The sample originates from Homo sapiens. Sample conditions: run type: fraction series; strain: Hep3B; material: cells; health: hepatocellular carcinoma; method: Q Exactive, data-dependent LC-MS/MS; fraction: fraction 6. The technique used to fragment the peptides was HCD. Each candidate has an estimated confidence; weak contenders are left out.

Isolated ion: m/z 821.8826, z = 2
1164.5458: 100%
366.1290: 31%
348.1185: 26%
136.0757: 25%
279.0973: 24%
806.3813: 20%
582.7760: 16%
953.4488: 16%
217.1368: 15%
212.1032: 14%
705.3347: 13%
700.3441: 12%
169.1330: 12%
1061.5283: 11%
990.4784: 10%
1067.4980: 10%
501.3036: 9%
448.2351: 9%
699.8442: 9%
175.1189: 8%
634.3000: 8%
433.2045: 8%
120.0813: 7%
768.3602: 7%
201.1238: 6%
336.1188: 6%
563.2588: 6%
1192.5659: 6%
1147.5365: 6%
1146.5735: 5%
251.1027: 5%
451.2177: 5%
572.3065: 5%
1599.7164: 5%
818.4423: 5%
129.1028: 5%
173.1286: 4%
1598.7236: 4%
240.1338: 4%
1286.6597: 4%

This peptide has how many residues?
14 residues in total.

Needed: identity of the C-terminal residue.
The residue is arginine (R).

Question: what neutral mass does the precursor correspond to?
By the relation M = (m/z − 1.00728) × 2, M is 1641.751 Da.

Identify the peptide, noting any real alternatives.
YDSLPNFTAADC(+57.02)LR, probability 0.99

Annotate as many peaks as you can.
Imm-F at 120.0813, Imm-Y at 136.0757, int. SL-CO at 173.1286, y1 at 175.1189, int. SL at 201.1238, int. PN at 212.1032, a2 at 251.1027, b2 at 279.0973, b3-H2O at 348.1185, b3 at 366.1290, y3 at 448.2351, y4 at 563.2588, y10++ at 582.7760, y5 at 634.3000, y6 at 705.3347, y7 at 806.3813, y8 at 953.4488, y9 at 1067.4980, y10 at 1164.5458